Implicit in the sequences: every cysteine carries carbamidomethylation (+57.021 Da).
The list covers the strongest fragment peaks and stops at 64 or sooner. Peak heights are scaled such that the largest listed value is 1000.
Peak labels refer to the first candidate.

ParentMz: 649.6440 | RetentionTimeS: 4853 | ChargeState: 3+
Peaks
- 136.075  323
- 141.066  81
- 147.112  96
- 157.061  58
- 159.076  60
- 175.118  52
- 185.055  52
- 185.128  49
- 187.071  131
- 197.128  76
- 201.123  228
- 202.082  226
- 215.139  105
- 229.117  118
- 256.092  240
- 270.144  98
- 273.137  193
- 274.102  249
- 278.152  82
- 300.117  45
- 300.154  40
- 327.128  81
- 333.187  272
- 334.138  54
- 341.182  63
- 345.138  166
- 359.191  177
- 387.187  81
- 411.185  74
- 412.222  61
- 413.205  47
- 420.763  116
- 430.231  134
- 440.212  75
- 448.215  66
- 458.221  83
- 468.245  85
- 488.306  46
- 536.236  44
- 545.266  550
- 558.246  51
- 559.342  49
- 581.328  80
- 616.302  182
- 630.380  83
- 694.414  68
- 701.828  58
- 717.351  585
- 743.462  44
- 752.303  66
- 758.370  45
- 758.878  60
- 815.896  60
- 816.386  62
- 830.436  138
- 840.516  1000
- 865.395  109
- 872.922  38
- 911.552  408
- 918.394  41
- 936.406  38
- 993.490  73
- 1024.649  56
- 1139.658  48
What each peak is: immonium Y = 136.075 | y1 = 175.118 | a2 = 215.139 | internal TAP = 270.144 | y5(2+) = 273.137 | b3 = 300.154 | y3 = 333.187 | internal GEF = 334.138 | b4-H2O = 411.185 | y4 = 448.215 | y5 = 545.266 | y6 = 616.302 | y7 = 717.351 | y8 = 830.436 | b9-H2O = 936.406 | y9 = 993.490
Ranking:
1. ELGEFFGSSYITAPDGTR 0.99
PTMs: none
Share of listed intensity explained: 34%
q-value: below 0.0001
From protein: Beta-ureidopropionase (100113520, A0A7M7G525)
Residues: 303-320
Species: Nasonia vitripennis
Measured neutral mass: 1945.910 Da
Probable co-eluting peptide: GTDIAPLAADLLK, charge 2, m/z 649.37; its peaks: y1 = 147.112 | b2 = 159.076 | b3 = 274.102 | b4 = 387.187 | b5 = 458.221 | y4 = 488.306 | y5 = 559.342 | y6 = 630.380 | y7 = 743.462 | y8 = 840.516 | y9 = 911.552 | y11 = 1139.658

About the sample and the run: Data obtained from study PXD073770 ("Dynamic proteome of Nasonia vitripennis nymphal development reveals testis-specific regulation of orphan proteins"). Species sampled: Nasonia vitripennis. Enzyme: trypsin. Mass spectrometer used: Q Exactive HF.